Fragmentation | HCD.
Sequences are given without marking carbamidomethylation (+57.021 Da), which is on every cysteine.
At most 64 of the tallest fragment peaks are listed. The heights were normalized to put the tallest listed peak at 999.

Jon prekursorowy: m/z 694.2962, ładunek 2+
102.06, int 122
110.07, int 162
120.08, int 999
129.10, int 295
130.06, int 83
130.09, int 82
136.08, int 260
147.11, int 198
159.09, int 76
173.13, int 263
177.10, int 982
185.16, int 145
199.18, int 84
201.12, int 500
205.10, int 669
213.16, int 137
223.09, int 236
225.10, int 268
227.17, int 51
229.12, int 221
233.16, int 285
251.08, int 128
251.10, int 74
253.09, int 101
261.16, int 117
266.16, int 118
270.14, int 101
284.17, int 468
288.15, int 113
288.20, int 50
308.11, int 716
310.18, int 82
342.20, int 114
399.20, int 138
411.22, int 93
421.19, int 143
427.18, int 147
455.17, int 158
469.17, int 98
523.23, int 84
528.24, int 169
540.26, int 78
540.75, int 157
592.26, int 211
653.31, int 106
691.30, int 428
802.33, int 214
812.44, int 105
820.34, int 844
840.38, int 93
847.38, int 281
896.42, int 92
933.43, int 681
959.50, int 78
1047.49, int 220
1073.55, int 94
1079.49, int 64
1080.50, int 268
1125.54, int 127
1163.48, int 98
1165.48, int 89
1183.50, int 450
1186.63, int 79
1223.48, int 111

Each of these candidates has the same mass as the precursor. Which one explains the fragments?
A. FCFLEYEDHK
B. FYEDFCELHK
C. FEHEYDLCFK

A
Count of matched b and y ions: 11 for A, 2 for B and 1 for C.

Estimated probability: 0.90
Annotation:
E immonium 102.06
H immonium 110.07
F immonium 120.08
y1-H2O 129.10
y1-NH3 130.09
Y immonium 136.08
y1 147.11
int DH-CO 225.10
int FL-CO 233.16
int DH 253.09
int FL 261.16
y2-H2O 266.16
y2 284.17
b2 308.11
y3 399.20
int CFL 421.19
a3 427.18
b3 455.17
y4 528.24
y8²⁺ 540.75
y5 691.30
y6-H2O 802.33
y6 820.34
y7 933.43
y8 1080.50
b9-H2O 1223.48